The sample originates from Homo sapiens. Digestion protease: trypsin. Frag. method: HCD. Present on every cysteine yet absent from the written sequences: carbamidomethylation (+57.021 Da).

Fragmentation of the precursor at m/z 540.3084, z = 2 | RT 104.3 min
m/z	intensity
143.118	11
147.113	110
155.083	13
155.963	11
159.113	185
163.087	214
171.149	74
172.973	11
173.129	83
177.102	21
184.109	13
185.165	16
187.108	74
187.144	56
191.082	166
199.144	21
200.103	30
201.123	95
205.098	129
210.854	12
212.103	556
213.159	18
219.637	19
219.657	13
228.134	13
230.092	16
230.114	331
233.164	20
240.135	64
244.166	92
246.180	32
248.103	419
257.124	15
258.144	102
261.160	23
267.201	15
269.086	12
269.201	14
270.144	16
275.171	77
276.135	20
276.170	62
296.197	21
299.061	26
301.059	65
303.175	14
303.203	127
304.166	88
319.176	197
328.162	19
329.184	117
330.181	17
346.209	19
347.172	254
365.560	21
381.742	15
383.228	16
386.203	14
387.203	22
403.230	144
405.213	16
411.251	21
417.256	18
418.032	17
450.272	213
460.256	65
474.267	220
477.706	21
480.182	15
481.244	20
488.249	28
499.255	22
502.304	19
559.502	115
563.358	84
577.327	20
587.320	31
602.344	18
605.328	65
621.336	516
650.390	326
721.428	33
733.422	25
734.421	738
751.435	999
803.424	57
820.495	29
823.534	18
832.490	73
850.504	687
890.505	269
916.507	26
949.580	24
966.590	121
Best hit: (carb)-SVVTSIFGVK, 0.99
PTMs: carbamylation on the N-terminus | Error: -0.0 ppm | Matched intensity: 45% | Taxon: Homo sapiens | Neutral mass: 1078.602 Da
Ion assignments:
m/z 147.113: y1
m/z 246.180: y2
m/z 303.203: y3
m/z 450.272: y4
m/z 563.358: y5
m/z 650.390: y6
m/z 751.435: y7
m/z 850.504: y8
m/z 949.580: y9
m/z 230.114: b2
m/z 329.184: b3
m/z 733.422: y7-H2O
m/z 832.490: y8-H2O
m/z 212.103: b2-H2O
m/z 499.255: b5-H2O
m/z 171.149: int VV-CO
m/z 173.129: int VT-CO
m/z 177.102: int FG-CO
m/z 199.144: int VV
m/z 201.123: int VT
m/z 205.098: int FG
m/z 233.164: int IF-CO
m/z 261.160: int IF
m/z 304.166: int FGV
m/z 405.213: int SIFG